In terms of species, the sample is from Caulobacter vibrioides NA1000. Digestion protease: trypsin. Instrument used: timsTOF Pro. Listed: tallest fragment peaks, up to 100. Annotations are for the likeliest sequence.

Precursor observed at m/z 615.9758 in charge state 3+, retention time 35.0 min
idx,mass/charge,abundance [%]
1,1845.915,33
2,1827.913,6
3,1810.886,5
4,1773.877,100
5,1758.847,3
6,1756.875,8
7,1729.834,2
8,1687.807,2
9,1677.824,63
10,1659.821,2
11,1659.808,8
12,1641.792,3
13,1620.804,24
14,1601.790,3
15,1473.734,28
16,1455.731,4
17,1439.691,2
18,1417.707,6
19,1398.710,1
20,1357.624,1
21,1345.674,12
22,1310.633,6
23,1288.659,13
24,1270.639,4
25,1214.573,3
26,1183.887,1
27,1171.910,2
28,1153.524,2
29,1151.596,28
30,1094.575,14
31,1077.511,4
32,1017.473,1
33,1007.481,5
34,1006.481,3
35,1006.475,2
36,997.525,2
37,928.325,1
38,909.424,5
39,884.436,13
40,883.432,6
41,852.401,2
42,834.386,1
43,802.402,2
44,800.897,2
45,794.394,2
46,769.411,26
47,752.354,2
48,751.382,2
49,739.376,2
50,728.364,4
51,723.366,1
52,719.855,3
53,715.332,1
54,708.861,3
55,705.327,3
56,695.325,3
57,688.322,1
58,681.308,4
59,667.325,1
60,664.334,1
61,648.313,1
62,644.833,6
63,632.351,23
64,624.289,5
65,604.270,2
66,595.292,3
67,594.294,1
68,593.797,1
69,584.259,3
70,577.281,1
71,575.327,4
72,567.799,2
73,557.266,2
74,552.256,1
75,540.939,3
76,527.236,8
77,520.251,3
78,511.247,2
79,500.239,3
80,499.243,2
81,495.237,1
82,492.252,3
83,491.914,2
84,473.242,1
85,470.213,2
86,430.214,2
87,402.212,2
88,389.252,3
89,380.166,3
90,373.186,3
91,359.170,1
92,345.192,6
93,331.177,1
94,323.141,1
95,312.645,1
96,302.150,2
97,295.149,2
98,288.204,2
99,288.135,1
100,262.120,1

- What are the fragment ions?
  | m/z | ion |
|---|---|
| 288.204 | y2+ +LR |
| 389.252 | y3+ +T |
| 575.327 | y4+ +W |
| 632.351 | y5+ +G |
| 769.411 | y6+ +H |
| 884.436 | y7+ +D |
| 997.525 | y8+ +L |
| 1094.575 | y9+ +P |
| 1151.596 | y10+ +G |
| 1288.659 | y11+ +H |
| 644.833 | y11++ |
| 1345.674 | y12+ +G |
| 708.861 | y13++ +A |
| 1473.734 | y14+ +G |
| 1620.804 | y15+ +F |
| 540.939 | y15+++ |
| 1677.824 | y16+ +G |
| 373.186 | b4+ |
| 695.325 | b8+ |
| 752.354 | b9+ +G |
| 1077.511 | b12+ +PLD |
| 1214.573 | b13+ +H |
| 1270.639 | y11-H2O+ |
| 664.334 | y12-H2O++ |
| 1398.710 | y13-H2O+ |
| 1455.731 | y14-H2O+ |
| 728.364 | y14-H2O++ |
| 1659.808 | y16-H2O+ |
| 1756.875 | y17-H2O+ |
| 345.192 | a4+ |
| 1845.915 | precursor+ |
| 262.120 | internal GFG |
| 288.135 | internal WT |
| 302.150 | internal PGF |
| 359.170 | internal PGFG |
| 520.251 | internal PLDHG |

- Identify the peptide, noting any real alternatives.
  APGFGAGHGPLDHGWTLR 0.99